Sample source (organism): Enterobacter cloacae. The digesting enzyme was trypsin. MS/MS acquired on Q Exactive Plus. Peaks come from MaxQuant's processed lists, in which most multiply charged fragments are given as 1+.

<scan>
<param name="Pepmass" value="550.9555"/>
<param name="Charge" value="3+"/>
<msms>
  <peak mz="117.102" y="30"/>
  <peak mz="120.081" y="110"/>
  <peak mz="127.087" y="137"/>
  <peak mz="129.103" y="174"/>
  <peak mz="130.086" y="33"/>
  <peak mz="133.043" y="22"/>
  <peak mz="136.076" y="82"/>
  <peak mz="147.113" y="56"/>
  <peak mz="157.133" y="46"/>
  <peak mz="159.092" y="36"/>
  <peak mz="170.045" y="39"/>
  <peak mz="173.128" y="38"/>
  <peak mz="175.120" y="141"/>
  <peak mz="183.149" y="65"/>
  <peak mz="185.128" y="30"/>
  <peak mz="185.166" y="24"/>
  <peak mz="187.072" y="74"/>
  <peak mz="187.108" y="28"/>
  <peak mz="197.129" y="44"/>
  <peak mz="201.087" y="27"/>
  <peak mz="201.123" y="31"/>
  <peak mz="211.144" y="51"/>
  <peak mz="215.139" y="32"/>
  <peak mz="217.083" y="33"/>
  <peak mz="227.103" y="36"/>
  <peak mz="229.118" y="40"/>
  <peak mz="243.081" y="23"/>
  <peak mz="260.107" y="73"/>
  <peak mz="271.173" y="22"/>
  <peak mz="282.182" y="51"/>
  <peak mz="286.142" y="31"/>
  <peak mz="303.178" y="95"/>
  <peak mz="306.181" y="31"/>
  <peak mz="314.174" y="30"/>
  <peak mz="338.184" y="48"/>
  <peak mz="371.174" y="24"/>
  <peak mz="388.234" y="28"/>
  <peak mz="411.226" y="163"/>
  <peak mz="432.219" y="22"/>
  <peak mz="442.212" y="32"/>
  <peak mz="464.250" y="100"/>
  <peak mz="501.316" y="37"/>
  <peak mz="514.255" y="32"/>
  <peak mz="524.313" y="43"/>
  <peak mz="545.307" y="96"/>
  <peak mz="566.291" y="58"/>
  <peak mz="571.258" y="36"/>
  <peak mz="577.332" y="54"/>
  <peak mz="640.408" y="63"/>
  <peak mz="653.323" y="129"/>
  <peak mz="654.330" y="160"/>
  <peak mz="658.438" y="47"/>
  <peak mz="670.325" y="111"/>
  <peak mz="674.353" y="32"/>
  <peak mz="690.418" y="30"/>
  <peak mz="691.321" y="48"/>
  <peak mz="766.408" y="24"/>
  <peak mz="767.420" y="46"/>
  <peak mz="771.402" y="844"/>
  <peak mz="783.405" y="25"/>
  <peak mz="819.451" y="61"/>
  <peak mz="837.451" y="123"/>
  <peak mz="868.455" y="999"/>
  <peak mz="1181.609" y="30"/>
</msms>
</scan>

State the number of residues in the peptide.
Number of residues: 14.

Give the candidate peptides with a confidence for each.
{"VC[Carbamidomethyl]PLAELPPEIEQR": "99%"}

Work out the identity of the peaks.
133.043 is C(cam) immonium | 157.133 is int(LA-CO) | 175.120 is y1 | 183.149 is int(PL-CO) | 185.128 is int(LA) | 201.087 is int(AE) | 211.144 is int(PL) | 227.103 is int(PE) | 260.107 is b2 | 282.182 is int(PLA) | 303.178 is y2 | 314.174 is int(LAE) | 371.174 is int(C[Carbamidomethyl]PL) | 411.226 is int(PLAE) | 432.219 is y3 | 442.212 is int(C[Carbamidomethyl]PLA) | 524.313 is int(PLAEL) | 545.307 is y4 | 670.325 is b6 | 674.353 is y5 | 771.402 is y6 | 783.405 is b7 | 868.455 is y7 | 1181.609 is y10

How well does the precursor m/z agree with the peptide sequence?
Theoretical m/z 550.9555; mass error 0.0 ppm.

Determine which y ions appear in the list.
y1, y2, y3, y4, y5, y6, y7 and y10.